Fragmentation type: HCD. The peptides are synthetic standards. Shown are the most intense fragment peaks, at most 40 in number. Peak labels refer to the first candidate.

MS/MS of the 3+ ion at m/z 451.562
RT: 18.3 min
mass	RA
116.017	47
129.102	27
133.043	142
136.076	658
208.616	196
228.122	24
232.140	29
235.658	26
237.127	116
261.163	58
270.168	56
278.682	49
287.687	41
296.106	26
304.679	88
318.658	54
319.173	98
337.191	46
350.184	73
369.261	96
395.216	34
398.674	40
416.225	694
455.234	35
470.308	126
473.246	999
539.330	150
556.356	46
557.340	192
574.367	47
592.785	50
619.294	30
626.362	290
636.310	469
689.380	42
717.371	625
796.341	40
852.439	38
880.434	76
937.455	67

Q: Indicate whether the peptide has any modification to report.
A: Yep: carbamidomethylation on C6.

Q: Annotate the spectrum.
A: 232.140 -> y2 +GR | 319.173 -> y3 +S | 416.225 -> y4 +P | 208.616 -> y4++ | 473.246 -> y5 +G | 237.127 -> y5++ | 636.310 -> y6 +Y | 318.658 -> y6++ | 796.341 -> y7 +C(cam) | 398.674 -> y7++ | 369.261 -> b3 +RIV | 470.308 -> b4 +T | 235.658 -> b4++ | 557.340 -> b5 +S | 717.371 -> b6 +C(cam) | 880.434 -> b7 +Y | 937.455 -> b8 +G | 455.234 -> y5-H2O | 228.122 -> y5-H2O++ | 539.330 -> b5-H2O | 270.168 -> b5-H2O++ | 350.184 -> b6-H2O++ | 689.380 -> a6 | 852.439 -> a7 | 133.043 -> imm(C(cam)) | 136.076 -> imm(Y)

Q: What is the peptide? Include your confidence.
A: RIVTSC(cam)YGPSGR [99%]